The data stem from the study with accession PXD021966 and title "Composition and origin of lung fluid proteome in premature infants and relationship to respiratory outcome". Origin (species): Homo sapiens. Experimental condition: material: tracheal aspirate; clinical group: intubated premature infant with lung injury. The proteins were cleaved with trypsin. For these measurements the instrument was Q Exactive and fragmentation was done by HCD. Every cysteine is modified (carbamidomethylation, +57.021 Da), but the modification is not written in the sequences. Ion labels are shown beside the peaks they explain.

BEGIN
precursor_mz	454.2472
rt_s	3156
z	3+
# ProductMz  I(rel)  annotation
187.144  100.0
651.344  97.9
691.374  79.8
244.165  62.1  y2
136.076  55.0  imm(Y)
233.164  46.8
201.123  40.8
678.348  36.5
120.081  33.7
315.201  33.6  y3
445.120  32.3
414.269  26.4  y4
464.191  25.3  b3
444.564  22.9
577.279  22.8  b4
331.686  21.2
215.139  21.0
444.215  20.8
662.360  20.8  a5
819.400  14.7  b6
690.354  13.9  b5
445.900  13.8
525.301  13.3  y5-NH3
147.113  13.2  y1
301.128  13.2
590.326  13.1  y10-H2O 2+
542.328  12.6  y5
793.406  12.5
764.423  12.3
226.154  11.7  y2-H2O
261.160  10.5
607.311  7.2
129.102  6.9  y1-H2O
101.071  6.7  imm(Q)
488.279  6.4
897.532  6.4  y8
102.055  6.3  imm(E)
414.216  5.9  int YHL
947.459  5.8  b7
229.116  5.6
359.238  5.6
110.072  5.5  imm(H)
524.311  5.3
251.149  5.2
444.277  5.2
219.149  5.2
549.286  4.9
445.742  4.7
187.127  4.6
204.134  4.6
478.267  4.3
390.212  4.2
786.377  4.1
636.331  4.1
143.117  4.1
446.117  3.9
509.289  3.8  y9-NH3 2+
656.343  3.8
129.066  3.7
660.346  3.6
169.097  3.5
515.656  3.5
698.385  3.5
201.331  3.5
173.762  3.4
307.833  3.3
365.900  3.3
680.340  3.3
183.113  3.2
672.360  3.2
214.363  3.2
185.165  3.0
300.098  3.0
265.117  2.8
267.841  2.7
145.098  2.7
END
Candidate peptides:
1. YYHLLEQVAPK, 99%
Calculated mass: 1359.7187 Da
Precursor error: +0.8 ppm
Intensity explained: 33%
Bonds covered: 8 of 10
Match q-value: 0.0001
Protein match: Plastin-2 (LCP1, P13796)
Location: 299-309
Species: Homo sapiens
Neutral mass: 1359.720 Da
Stretches of unproven order: Y1-H3